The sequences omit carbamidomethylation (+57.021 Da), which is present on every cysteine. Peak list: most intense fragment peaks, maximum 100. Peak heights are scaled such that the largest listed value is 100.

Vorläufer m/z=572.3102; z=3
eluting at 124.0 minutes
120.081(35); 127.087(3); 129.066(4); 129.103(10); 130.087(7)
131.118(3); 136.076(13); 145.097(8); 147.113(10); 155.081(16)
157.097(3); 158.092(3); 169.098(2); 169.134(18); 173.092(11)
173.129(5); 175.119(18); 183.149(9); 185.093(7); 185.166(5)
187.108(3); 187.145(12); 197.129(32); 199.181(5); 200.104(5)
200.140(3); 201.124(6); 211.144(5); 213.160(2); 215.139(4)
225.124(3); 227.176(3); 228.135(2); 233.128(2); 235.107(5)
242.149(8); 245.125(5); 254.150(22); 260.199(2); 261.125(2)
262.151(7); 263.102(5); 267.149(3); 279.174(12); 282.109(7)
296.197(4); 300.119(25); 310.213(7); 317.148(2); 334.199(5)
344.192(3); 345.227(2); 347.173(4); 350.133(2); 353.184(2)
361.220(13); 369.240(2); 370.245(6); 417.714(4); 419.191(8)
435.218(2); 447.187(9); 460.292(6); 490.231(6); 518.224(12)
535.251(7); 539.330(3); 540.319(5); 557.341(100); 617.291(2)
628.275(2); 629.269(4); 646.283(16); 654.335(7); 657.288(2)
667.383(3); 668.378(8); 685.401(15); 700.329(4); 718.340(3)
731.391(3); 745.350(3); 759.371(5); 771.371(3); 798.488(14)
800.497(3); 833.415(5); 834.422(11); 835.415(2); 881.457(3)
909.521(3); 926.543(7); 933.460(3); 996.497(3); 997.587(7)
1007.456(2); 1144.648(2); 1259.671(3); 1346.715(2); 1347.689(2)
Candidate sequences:
- ATVPSDFAQLQPVVSR (confident)
Error: +2.2 ppm; Intensity explained: 70%; Cleavages seen: 13 of 15; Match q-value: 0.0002; Protein's organism: Caenorhabditis elegans; Residues whose order the peaks leave open: A1-T2, V3-P4
Assigned peaks: 120.08 immonium F | 145.10 a2 | 155.08 b2-18 | 157.10 PS-28 internal | 158.09 y1-17 | 169.10 VS-18 internal | 169.13 VP-28 internal | 173.09 b2 | 173.13 TV-28 internal | 175.12 y1 | 185.09 PS internal | 187.11 VS internal | 197.13 VP internal | 200.10 AQ internal | 201.12 TV internal | 235.11 DF-28 internal | 242.15 QL internal | 245.13 y2-17 | 254.15 b3-18 | 262.15 y2 | 263.10 DF internal | 279.17 y5^2 | 282.11 PSD-18 internal | 296.20 PVV internal | 300.12 PSD internal | 334.20 y6-18^2 | 344.19 y3-17 | 347.17 FAQ internal | 350.13 SDF internal | 361.22 y3 | 447.19 PSDF internal | 460.29 y4 | 518.22 PSDFA internal | 539.33 y5-18 | 540.32 y5-17 | 557.34 y5 | 646.28 PSDFAQ internal | 667.38 y6-18 | 668.38 y6-17 | 685.40 y6 | 700.33 b7-18 | 718.34 b7 | 771.37 b8-18 | 798.49 y7 | 909.52 y8-17 | 926.54 y8 | 997.59 y9 | 1144.65 y10 | 1259.67 y11 | 1346.72 y12

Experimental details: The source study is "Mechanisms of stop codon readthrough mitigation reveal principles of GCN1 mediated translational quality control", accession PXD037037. Species listed for the study: Caenorhabditis elegans and Homo sapiens. The proteins were cleaved with trypsin. Peptides were fragmented with HCD and the spectra were recorded on Q Exactive HF.